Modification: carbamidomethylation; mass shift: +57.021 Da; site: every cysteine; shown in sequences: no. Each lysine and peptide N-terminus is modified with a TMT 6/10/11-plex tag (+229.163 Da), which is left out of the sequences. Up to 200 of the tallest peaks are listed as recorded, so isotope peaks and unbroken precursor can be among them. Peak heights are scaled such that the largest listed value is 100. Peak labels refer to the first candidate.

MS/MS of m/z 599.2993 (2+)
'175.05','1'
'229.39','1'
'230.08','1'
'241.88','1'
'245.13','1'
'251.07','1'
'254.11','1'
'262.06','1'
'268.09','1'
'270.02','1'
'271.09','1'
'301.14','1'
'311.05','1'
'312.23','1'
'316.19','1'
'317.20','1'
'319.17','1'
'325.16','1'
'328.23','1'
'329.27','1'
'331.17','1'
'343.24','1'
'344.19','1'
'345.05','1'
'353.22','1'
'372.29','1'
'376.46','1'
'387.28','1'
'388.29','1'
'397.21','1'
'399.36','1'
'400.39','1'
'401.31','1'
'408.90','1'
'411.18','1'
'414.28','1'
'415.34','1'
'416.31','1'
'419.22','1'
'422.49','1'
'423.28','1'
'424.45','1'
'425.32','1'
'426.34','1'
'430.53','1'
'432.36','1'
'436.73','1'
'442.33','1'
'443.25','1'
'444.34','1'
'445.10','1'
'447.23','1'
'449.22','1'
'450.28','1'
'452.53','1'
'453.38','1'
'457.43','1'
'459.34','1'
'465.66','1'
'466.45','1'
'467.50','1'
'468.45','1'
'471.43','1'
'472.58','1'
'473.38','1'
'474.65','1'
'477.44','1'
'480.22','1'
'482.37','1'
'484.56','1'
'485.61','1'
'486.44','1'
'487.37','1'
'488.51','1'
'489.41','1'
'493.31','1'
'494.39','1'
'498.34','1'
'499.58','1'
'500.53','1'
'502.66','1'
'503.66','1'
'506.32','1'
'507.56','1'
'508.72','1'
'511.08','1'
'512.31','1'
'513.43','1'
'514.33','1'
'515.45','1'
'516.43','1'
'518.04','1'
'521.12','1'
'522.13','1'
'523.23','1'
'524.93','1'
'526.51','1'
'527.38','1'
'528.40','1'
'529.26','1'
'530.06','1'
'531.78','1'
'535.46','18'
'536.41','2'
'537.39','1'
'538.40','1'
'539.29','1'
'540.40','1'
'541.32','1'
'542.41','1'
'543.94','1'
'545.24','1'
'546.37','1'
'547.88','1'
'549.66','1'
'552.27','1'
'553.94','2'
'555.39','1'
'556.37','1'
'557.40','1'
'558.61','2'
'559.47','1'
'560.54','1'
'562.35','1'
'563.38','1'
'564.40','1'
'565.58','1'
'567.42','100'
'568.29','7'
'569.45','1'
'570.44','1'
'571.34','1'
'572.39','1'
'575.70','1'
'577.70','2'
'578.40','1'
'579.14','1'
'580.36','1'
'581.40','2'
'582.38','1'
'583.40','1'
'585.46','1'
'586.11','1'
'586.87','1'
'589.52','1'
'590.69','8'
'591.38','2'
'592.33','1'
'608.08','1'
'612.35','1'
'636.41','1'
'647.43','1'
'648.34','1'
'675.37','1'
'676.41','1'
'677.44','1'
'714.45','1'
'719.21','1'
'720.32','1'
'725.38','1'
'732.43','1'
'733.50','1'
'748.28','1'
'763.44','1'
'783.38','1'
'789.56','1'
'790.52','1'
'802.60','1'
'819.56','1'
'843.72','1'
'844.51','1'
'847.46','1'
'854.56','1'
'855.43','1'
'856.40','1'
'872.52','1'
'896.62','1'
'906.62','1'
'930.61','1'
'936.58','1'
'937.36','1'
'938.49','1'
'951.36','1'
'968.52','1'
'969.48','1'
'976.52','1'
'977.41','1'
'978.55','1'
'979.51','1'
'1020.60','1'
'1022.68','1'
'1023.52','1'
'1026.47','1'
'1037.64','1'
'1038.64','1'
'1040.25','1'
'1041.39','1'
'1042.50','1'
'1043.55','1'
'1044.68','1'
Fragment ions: none
Shortlist: {"NAM[Oxidation]IGGM[Oxidation]SR": "60%", "something else": "40%"}
Precursor neutral mass: 1196.584 Da

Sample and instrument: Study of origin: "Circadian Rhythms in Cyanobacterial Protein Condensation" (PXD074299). The sample comes from Synechococcus elongatus PCC 7942 = FACHB-805. Experimental condition: strain: PCC 7942; time: dusk; extract: insoluble pellet fraction. The protease used was trypsin. Spectra were acquired by CID fragmentation; the instrument was Orbitrap Fusion Lumos. Expect fragment mass errors of up to 0.5 m/z.